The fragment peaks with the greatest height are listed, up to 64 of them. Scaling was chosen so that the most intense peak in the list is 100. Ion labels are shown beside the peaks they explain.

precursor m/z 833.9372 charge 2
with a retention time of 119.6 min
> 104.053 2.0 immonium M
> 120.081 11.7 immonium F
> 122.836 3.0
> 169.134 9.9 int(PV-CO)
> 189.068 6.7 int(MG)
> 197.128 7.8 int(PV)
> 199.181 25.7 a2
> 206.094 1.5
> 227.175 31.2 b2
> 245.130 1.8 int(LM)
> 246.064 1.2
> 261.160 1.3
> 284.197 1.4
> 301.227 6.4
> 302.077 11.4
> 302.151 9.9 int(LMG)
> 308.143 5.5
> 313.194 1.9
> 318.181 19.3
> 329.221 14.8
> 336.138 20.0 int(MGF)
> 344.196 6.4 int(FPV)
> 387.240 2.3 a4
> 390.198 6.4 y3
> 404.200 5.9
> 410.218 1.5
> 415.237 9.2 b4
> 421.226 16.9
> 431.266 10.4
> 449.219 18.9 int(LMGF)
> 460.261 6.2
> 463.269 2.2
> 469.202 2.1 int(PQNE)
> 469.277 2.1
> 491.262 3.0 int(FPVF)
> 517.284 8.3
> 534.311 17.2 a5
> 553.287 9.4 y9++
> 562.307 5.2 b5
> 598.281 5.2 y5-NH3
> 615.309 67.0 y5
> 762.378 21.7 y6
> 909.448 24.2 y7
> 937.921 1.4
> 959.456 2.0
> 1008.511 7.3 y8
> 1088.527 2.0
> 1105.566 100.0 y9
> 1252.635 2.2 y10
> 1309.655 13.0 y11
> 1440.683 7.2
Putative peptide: LLMGFPVFFPQNEK
Chance of being right: 99%
Formula: C81H119N17O19S | Monoisotopic mass: 1665.8589 Da | Intensity explained: 77% | Bond coverage: 9 of 13 | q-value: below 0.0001 | Species: Liquorilactobacillus hordei | Measured neutral mass: 1665.860 Da | Residues whose order the peaks leave open: P10-Q11, N12-K14

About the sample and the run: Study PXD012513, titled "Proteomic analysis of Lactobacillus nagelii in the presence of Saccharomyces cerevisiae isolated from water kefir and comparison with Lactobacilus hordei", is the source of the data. Conditions of this sample: organism: Liquorilactobacillus hordei; strain: TMW 1.1822; material: whole culture cells; treatment: none (single culture); time: 10 hour; medium: water kefir medium. Proteolytic enzyme: trypsin. Fragment spectra were generated by HCD and measured on Q Exactive HF.